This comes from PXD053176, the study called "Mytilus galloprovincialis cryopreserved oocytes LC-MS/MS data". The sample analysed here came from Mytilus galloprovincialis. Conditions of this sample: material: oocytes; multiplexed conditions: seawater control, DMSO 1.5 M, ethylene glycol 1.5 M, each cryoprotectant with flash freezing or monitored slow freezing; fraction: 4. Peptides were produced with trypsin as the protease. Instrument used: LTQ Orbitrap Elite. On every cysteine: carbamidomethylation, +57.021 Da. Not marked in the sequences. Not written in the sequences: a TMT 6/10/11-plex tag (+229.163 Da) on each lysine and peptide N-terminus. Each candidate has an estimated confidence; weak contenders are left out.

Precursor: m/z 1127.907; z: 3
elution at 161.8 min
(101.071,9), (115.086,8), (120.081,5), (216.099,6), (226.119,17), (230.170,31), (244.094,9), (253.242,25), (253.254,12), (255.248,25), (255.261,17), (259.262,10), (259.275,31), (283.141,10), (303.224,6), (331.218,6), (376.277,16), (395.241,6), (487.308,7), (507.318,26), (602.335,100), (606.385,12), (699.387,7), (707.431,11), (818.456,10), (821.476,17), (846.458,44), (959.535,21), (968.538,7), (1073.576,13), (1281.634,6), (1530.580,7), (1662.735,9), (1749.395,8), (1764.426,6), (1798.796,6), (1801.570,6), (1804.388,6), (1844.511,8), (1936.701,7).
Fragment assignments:
* 376.277 = y1
* 507.318 = y2
* 606.385 = y3
* 707.431 = y4
* 821.476 = y5
* 968.538 = y6
* 331.218 = b1
* 487.308 = b3
* 602.335 = b4
* 699.387 = b5
* 846.458 = b6
* 959.535 = b7
* 1073.576 = b8
* 303.224 = a1
* 818.456 = a6
* 216.099 = internal NT
* 226.119 = internal PQ
* 244.094 = internal DQ
* 283.141 = internal QGP
* 101.071 = imm(Q)
* 120.081 = imm(F)
* 230.170 = cleaved tag
Best hit: TVGDPFLNTTEQGPQIDQDQFNTVMK (99%)
Modifications: only the fixed ones | Monoisotopic mass: 3380.6964 Da | Matched intensity: 66% | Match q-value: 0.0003 | Measured neutral mass: 3380.699 Da | Order not shown by the fragments: V2-G3, T9-Q20